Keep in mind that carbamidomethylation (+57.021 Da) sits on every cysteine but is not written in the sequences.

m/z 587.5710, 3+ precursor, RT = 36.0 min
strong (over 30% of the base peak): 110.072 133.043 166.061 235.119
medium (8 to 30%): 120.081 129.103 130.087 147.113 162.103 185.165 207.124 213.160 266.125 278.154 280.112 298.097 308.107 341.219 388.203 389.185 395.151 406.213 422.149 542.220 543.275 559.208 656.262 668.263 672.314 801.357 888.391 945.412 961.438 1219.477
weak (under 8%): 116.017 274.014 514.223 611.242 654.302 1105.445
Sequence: PHCFNCGSEEHQMK
Match probability: 99%
PTMs: only the fixed ones
Molecular formula: C71H105N23O24S3
Calculated monoisotopic mass: 1759.6865 Da
Explained intensity: 82%
Cleavages seen: 12 of 13
Protein match: Zinc finger CCHC domain-containing protein 8 (ZCCHC8, Q6NZY4)
Protein positions: 227-240
Neutral mass: 1759.691 Da
Order taken from the database: P1-H2
Interpreted peaks:
147.113 y1
278.154 y2
406.213 y3
543.275 y4
672.314 y5
801.357 y6
888.391 y7
945.412 y8
1105.445 y9
1219.477 y10
235.119 b2
395.151 b3
542.220 b4
656.262 b5
129.103 y1-H2O
130.087 y1-NH3
388.203 y3-H2O
389.185 y3-NH3
654.302 y5-H2O
207.124 a2
514.223 a4
266.125 internal-HQ
280.112 internal-CF-CO
298.097 internal-HC
308.107 internal-CF
422.149 internal-CFN
559.208 internal-HCFN
110.072 immonium H
120.081 immonium F
133.043 immonium C(cam)

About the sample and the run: Sample from Homo sapiens. Experimental condition: strain: HEK293T; material: cells; method: Q Exactive, data-dependent MS/MS. Cleavage enzyme: trypsin. Fragmentation by HCD.